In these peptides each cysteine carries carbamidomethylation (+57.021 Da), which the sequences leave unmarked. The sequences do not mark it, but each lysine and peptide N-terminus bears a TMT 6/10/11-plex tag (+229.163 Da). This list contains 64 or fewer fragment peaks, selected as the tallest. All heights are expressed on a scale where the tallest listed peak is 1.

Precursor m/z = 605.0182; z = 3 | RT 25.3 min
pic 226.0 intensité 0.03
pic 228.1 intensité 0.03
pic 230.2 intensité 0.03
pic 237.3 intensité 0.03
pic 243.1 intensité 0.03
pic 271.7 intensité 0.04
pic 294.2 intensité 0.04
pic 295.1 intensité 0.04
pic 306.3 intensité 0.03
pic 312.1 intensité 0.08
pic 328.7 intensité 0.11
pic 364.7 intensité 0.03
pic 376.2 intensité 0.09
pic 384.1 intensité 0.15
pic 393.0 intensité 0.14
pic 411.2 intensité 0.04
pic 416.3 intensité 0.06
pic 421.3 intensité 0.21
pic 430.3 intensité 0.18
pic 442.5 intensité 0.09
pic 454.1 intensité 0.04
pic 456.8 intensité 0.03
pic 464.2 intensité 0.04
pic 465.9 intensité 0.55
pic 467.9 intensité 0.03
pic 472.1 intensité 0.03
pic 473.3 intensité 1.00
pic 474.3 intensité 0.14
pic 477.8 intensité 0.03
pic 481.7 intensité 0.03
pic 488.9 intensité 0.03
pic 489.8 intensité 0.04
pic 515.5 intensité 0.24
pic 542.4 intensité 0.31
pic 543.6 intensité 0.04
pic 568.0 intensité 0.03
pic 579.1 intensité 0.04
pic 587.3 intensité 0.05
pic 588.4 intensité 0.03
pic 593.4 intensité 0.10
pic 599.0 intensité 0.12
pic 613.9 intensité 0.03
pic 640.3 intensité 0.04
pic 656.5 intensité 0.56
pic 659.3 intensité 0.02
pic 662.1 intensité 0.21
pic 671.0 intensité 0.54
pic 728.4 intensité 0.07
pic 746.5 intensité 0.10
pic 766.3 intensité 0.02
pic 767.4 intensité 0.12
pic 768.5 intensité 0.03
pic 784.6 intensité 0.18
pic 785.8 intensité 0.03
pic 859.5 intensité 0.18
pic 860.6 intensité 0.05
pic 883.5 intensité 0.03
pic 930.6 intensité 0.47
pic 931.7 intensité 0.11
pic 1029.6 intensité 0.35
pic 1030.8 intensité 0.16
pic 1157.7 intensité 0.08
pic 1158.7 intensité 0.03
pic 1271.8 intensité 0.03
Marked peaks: 376.2 [y1 +K], 473.3 [y2 +P], 237.3 [y2²⁺], 542.4 [y3 +S[Dehydrated]], 271.7 [y3²⁺], 656.5 [y4 +N], 328.7 [y4²⁺], 784.6 [y5 +Q], 393.0 [y5²⁺], 883.5 [y6 +V], 442.5 [y6²⁺], 477.8 [y7²⁺ +A], 416.3 [b2 +SV], 659.3 [b4 +WG], 746.5 [b5 +S], 859.5 [b6 +L], 430.3 [b6²⁺], 930.6 [b7 +A], 465.9 [b7²⁺], 1029.6 [b8 +V], 515.5 [b8²⁺], 1157.7 [b9 +Q], 1271.8 [b10 +N], 671.0 [b11²⁺ +S[Dehydrated]], 767.4 [y5-NH3], 728.4 [b5-H2O], 421.3 [b6-H2O²⁺], 456.8 [b7-H2O²⁺], 662.1 [b11-H2O²⁺], 599.0 [parent-H2O³⁺], 474.3 [y2 isotope], 768.5 [y5-NH3 isotope], 860.6 [b6 isotope], 931.7 [b7 isotope], 1030.8 [b8 isotope], 1158.7 [b9 isotope]
Possible peptides: {"SVWGSLAVQNS[Dehydrated]PK": "90%"}
Modified residues: dehydration on S11 | Mass error: +1.5 ppm | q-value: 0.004 | Source protein: Negative elongation factor E (NELFE, P18615) | Location: 343-355 | Organism: Homo sapiens | Precursor neutral mass: 1812.033 Da | Order not fixed by the main ion series: S1-V2, W3-G4

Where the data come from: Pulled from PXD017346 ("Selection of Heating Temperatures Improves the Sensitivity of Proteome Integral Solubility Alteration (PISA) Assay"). The sample originates from Homo sapiens. Lysates reduced (TCEP), alkylated (iodoacetamide), SP3 on-bead Lys-C/trypsin digestion, TMT labelling, pooling, high-pH reversed-phase fractionation into 24 fractions; LC-MS/MS with FAIMS on Orbitrap Fusion. Recorded for this sample: material: cell line lysate. The protease here was trypsin. The instrument in this experiment was Orbitrap Fusion; ions were fragmented by CID. Low-resolution MS/MS; allow 0.5 m/z on fragment masses.